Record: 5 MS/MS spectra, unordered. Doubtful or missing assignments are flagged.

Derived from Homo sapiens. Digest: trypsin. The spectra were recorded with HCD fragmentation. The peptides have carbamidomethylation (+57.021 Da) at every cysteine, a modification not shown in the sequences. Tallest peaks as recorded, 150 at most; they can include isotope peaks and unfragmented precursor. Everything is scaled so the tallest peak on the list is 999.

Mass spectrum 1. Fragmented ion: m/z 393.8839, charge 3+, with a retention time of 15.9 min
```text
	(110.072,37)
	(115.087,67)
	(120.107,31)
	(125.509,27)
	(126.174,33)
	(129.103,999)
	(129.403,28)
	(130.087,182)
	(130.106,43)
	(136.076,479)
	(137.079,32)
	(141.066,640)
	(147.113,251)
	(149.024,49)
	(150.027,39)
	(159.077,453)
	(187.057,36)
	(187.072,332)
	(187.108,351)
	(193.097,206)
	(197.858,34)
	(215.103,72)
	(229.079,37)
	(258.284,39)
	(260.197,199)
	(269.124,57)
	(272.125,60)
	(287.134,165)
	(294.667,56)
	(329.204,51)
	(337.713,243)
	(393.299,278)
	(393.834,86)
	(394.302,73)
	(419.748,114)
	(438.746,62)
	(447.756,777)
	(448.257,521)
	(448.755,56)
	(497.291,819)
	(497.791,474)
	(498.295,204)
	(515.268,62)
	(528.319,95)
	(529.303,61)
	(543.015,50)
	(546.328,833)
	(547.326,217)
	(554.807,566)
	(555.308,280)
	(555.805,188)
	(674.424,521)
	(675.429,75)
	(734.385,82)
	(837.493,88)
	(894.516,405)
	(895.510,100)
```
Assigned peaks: y1-H2O (129.103); y1-NH3 (130.087); y1-H2O isotope (130.106); immonium Y (136.076); immonium Y isotope (137.079); y1 (147.113); a2 (159.077); b2 (187.072); int(DV-CO) (187.108); int(DV) (215.103); y2 (260.197); int(DVG) (272.125); y6-NH3++ (329.204); y6++ (337.713); y8-H2O++ (438.746); y8++ (447.756); int(VGYK) (448.257); y9++ (497.291); y9++ isotope (497.791); y9++ 2nd isotope (498.295); y5-H2O (528.319); y5-NH3 (529.303); y5 (546.328); y10++ (554.807); y10++ isotope (555.308); y10++ 2nd isotope (555.805); y6 (674.424); y6 isotope (675.429); y7 (837.493); y8 (894.516)
Top candidate: ADVGYKGTQLK (confidence 99%)
Modifications: none
Backbone bonds with an ion: 8 of 10
Order taken from the database: G7-Q9

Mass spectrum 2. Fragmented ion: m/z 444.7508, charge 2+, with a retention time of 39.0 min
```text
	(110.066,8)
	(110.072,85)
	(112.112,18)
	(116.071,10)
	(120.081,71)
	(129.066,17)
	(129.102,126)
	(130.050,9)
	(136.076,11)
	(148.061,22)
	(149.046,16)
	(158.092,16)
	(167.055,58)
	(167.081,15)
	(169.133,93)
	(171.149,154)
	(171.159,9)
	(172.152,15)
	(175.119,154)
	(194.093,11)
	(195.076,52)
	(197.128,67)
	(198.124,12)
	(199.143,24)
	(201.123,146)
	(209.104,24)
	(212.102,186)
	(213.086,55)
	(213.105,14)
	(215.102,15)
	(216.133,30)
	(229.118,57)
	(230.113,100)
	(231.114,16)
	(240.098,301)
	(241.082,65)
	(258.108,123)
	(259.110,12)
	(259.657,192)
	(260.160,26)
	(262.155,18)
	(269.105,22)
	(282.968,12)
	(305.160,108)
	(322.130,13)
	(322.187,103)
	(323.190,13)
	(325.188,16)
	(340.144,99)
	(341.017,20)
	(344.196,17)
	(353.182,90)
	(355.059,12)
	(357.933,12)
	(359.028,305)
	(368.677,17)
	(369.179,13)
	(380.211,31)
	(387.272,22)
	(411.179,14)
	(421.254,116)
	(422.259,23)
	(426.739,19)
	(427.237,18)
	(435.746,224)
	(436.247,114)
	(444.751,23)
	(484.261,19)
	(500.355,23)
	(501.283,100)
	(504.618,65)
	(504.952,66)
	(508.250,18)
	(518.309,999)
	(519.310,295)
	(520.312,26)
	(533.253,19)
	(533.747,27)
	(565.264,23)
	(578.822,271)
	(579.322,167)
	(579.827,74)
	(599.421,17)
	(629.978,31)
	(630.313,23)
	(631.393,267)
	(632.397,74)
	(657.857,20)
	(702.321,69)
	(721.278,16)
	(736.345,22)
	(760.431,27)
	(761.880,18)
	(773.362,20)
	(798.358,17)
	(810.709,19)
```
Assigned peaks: immonium F (120.081); y1-NH3 (158.092); int(PV-CO) (169.133); y1 (175.119); int(PV) (197.128); a2 (230.113); a2 isotope (231.114); b2-H2O (240.098); b2-NH3 (241.082); b2 (258.108); b2 isotope (259.110); y4++ (259.657); y4++ isotope (260.160); y2-NH3 (305.160); y2 (322.187); y2 isotope (323.190); int(PVF) (344.196); b3-H2O (353.182); y3 (421.254); y3 isotope (422.259); p-H2O++ (435.746); p-H2O++ isotope (436.247); p++ (444.751); y4-NH3 (501.283); y4 (518.309); y4 isotope (519.310); y4 2nd isotope (520.312); y5 (631.393); y5 isotope (632.397); y6 (760.431)
Top candidate: QQ(deam)IPVFR (confidence 70%) or Q(deam)QIPVFR (confidence 30%)

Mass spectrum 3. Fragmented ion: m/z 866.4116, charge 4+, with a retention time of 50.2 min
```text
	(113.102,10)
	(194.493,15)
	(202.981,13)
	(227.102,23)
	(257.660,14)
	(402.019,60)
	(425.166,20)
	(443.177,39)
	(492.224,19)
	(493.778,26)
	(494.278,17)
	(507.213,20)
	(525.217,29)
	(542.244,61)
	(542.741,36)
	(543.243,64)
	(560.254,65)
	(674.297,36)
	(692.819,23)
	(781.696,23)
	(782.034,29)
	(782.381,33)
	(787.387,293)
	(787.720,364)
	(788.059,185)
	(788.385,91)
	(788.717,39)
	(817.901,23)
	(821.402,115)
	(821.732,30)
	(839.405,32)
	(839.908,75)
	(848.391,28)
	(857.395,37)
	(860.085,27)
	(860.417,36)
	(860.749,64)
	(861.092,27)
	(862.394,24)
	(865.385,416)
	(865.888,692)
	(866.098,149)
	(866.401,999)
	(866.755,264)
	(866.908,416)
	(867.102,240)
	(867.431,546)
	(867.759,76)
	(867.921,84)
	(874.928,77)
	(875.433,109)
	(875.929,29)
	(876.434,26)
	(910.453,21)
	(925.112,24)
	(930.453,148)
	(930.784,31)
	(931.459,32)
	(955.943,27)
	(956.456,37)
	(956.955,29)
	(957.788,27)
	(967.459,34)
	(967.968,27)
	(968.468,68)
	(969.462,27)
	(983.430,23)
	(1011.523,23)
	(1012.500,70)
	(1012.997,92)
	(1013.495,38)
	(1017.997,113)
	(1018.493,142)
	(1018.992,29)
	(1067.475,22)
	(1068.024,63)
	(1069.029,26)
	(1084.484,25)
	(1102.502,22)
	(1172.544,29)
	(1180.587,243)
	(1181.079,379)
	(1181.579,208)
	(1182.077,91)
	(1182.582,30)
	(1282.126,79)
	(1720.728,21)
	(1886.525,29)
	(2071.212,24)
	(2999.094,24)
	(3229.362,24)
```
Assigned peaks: int(PE) (227.102); b4-H2O (443.177); b5-H2O (542.244); b5-H2O isotope (543.243); b5 (560.254); b6 (674.297); y22+++ (787.387); y22+++ isotope (787.720); y22+++ 2nd isotope (788.059); y7 (821.402); y15++ (839.405); y15++ isotope (839.908); y16++ (874.928); y16++ isotope (875.433); y16++ 2nd isotope (875.929); y16++ 3rd isotope (876.434); y17++ (910.453); y18++ (967.459); y18++ isotope (967.968); b9-H2O (983.430); y19++ (1017.997); y19++ isotope (1018.493); y19++ 2nd isotope (1018.992); b10-H2O (1084.484); b10 (1102.502); y22++ (1180.587); y22++ isotope (1181.079); y22++ 2nd isotope (1181.579); y22++ 3rd isotope (1182.077)
Top candidate: ETTEVNPETTPEVTNAALDEAVTIDNDKDTTK with an M+1 precursor (confidence 90%)
Modifications: none
Backbone bonds with an ion: 9 of 31
Order taken from the database: E1-V5, P7-T10, P11-V13, L18-D25, N26-K32

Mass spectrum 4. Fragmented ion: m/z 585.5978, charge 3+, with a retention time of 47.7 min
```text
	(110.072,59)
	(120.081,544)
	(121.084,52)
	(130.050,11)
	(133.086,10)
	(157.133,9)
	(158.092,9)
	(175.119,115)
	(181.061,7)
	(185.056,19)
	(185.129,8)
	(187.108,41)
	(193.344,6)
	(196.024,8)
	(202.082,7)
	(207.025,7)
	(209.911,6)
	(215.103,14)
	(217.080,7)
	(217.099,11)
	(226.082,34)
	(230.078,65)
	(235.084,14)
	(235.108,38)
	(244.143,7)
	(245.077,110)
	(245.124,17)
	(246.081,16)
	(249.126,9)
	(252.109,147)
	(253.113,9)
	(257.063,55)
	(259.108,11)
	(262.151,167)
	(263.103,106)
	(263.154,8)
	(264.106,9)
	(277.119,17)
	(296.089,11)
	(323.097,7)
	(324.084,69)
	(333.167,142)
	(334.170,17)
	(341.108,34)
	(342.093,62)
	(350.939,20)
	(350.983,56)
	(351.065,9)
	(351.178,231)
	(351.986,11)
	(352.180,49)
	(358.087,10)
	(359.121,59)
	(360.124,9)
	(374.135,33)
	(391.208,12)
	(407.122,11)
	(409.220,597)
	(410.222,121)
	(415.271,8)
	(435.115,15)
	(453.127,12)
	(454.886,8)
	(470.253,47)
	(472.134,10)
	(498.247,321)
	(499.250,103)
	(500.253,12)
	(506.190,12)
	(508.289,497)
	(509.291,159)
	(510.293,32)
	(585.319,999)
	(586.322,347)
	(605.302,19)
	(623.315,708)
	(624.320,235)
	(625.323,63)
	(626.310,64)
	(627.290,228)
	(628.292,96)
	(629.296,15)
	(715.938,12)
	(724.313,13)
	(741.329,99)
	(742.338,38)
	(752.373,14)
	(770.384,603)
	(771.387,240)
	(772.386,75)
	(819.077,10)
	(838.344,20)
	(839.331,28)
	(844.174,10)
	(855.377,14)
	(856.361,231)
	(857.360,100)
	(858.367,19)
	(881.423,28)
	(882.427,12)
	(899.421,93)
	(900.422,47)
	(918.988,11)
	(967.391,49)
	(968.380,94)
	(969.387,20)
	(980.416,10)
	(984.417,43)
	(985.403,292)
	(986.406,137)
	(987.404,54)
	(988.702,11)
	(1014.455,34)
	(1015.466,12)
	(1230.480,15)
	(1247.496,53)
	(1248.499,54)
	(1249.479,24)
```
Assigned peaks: immonium H (110.072); immonium F (120.081); immonium F isotope (121.084); y1-NH3 (158.092); y1 (175.119); int(DV-CO) (187.108); int(ND-CO) (202.082); int(DV) (215.103); int(DE-CO) (217.080); int(FS-H2O) (217.099); int(ND) (230.078); b2-NH3 (235.084); int(FS) (235.108); y2-H2O (244.143); int(DE) (245.077); y2-NH3 (245.124); int(DE) isotope (246.081); int(FQ(deam)-CO) (249.126); b2 (252.109); b2 isotope (253.113); y2 (262.151); int(FD) (263.103); y2 isotope (263.154); int(FD) isotope (264.106); int(FQ(deam)) (277.119); b3-H2O (333.167); b3-H2O isotope (334.170); b3 (351.178); b3 isotope (352.180); int(Q(deam)ND) (359.121); int(Q(deam)ND) isotope (360.124); y3-H2O (391.208); y3 (409.220); y3 isotope (410.222); a4 (470.253); b4 (498.247); b4 isotope (499.250); b4 2nd isotope (500.253); int(FQ(deam)ND) (506.190); y4 (508.289); y4 isotope (509.291); y4 2nd isotope (510.293); y5-H2O (605.302); y5 (623.315); y5 isotope (624.320); y5 2nd isotope (625.323); b5 (627.290); b5 isotope (628.292); b5 2nd isotope (629.296); b6 (741.329); b6 isotope (742.338); y6-H2O (752.373); y6 (770.384); y6 isotope (771.387); y6 2nd isotope (772.386); b7-H2O (838.344); b7-NH3 (839.331); b7 (856.361); b7 isotope (857.360); b7 2nd isotope (858.367); y7-H2O (881.423); y7-H2O isotope (882.427); y7 (899.421); y7 isotope (900.422); b8-H2O (967.391); b8-NH3 (968.380); b8-NH3 isotope (969.387); b8 (985.403); b8 isotope (986.406); b8 2nd isotope (987.404); y8 (1014.455); y8 isotope (1015.466); b10-NH3 (1230.480); b10 (1247.496); b10 isotope (1248.499)
Top candidate: HNVFQ(deam)NDEFDVFSR (confidence 70%) or HNVFQN(deam)DEFDVFSR (confidence 30%)

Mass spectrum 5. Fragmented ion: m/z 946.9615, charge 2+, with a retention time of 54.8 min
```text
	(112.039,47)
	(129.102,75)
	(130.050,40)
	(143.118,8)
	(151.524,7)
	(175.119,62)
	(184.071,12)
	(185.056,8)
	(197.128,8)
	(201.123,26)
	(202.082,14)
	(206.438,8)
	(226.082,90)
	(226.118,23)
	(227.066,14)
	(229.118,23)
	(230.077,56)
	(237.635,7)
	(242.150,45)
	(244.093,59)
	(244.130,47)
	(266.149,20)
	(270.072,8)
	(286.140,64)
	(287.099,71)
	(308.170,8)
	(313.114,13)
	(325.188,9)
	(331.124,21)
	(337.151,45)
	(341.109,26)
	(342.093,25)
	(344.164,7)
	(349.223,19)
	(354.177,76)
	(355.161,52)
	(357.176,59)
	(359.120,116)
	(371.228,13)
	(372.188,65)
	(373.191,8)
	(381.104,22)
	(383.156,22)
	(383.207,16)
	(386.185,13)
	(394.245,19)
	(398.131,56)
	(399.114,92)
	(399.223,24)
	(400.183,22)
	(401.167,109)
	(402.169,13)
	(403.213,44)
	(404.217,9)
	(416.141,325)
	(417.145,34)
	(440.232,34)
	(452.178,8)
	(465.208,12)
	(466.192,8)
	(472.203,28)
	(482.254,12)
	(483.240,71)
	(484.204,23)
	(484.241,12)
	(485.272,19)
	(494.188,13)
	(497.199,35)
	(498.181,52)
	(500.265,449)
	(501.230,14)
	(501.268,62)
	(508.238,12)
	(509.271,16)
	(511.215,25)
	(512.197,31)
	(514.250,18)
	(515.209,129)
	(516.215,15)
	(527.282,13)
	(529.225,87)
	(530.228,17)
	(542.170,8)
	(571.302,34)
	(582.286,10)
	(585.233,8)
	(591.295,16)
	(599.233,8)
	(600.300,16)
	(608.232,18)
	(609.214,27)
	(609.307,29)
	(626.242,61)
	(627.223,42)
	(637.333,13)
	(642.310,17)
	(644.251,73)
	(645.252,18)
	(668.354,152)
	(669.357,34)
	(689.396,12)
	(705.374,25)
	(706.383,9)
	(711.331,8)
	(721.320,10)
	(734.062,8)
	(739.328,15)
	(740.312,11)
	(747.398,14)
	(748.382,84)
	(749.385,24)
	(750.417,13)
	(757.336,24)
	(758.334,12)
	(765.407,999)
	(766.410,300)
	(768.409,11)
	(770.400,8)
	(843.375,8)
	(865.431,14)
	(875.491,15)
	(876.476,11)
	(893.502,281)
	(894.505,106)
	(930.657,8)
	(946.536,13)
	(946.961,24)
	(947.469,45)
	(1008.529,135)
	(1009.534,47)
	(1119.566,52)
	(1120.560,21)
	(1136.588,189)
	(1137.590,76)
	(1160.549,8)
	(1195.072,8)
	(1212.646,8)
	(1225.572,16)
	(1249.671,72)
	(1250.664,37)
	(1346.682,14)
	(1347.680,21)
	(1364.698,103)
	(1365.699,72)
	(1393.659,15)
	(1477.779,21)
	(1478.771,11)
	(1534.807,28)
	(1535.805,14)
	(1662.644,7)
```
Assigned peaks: y1 (175.119); int(LD-CO) (201.123); int(LD) (229.118); int(IQ) (242.150); int(QD) (244.093); int(DK) (244.130); int(PPA) (266.149); int(GLD) (286.140); int(DIQ) (357.176); int(QDK) (372.188); int(QDK) isotope (373.191); y3-NH3 (386.185); int(KPPA) (394.245); int(GLDI) (399.223); int(NGLD) (400.183); y3 (403.213); y3 isotope (404.217); int(DIQD) (472.203); y4-H2O (482.254); y4-NH3 (483.240); y4-NH3 isotope (484.241); int(IQDK) (485.272); y4 (500.265); y4 isotope (501.268); y5 (571.302); int(PPAPPM) (591.295); y6 (668.354); y6 isotope (669.357); y7-NH3 (748.382); y7-NH3 isotope (749.385); y7 (765.407); y7 isotope (766.410); y8-NH3 (876.476); y8 (893.502); y8 isotope (894.505); p++ (946.961); p++ isotope (947.469); y9 (1008.529); y9 isotope (1009.534); y10-NH3 (1119.566); y10-NH3 isotope (1120.560); y10 (1136.588); y10 isotope (1137.590); b11 (1225.572); y11 (1249.671); y11 isotope (1250.664); y12-H2O (1346.682); y12-NH3 (1347.680); y12 (1364.698); y12 isotope (1365.699); b13 (1393.659); y13 (1477.779); y13 isotope (1478.771); y14 (1534.807); y14 isotope (1535.805)
Top candidate: (carb)-SNNGLDIQDKPPAPPMR (confidence 90%)
Modifications: carbamylation on the N-terminus
Backbone bonds with an ion: 13 of 16
Order taken from the database: S1-N3, P15-M16